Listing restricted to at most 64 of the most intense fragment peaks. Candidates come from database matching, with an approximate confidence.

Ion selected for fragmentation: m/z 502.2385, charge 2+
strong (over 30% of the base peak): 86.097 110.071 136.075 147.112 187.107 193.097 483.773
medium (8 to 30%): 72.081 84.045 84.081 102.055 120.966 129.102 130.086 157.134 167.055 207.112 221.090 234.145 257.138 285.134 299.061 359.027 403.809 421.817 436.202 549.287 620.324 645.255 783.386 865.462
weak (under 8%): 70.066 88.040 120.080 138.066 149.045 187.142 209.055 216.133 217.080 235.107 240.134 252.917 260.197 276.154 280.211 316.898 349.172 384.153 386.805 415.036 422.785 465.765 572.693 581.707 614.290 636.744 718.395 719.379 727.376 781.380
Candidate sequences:
* GYYAISDSK [secure]
Formula: C45H66N10O16
Mass error: -3.4 ppm
Protein: U3 small nucleolar RNA-associated protein 6 (UTP6, Q02354)
Species: Saccharomyces cerevisiae
Neutral mass: 1002.462 Da
Fragment matches: 136.075 = immonium Y, 193.097 = a2, 147.112 = y1, 86.097 = immonium L/I, 129.102 = y1-H2O, 84.081 = immonium K-NH3, 620.324 = y6, 783.386 = y7, 234.145 = y2, 549.287 = y5, 130.086 = y1-NH3, 436.202 = y4, 221.090 = b2, 207.112 = internal-YA-CO, 235.107 = internal-YA, 384.153 = b3, 349.172 = y3, 216.133 = y2-H2O, 88.040 = immonium D

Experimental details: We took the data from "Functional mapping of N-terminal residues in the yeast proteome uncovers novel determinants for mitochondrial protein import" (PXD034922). The material is from Saccharomyces cerevisiae. Conditions of this sample: strain: BY4741; material: cells; genotype: NAT3-protein A tagged; treatment: bait Nat3p (NatB); extract: IgG affinity purification of translating ribosomes (sel-TRAP). Protease used: trypsin. Spectra were acquired by HCD fragmentation; the instrument was Q Exactive.